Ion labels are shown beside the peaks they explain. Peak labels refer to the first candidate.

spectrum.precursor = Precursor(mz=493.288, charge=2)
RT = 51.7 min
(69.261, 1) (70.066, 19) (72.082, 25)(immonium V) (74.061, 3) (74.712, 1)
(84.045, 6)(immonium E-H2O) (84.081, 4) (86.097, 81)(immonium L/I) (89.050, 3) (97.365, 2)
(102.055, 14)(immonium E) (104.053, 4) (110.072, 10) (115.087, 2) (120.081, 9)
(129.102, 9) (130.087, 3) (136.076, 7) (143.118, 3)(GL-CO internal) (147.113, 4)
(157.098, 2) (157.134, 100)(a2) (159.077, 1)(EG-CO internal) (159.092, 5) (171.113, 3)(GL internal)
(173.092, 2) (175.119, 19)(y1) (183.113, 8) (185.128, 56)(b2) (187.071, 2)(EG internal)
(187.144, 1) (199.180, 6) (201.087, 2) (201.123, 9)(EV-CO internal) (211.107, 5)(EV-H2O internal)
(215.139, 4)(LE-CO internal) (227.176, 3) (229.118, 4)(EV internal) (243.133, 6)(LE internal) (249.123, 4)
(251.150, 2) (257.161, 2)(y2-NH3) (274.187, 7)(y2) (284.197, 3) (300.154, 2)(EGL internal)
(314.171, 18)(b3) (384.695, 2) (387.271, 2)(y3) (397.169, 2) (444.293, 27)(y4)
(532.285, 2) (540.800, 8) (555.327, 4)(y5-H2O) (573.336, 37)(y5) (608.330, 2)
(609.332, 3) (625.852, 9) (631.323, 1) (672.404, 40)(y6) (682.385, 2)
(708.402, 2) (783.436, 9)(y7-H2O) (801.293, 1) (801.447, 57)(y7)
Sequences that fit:
* ALEVEGLVR 99%
Mods: none
Formula: C43H76N12O14
Intensity explained: 78%
Measured neutral mass: 984.561 Da
Stretches of unproven order: A1-L2

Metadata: This one is from Paracoccus denitrificans SD1. Conditions of this sample: material: cells. Proteolytic enzyme: trypsin. These are HCD spectra acquired on Orbitrap Exploris 480.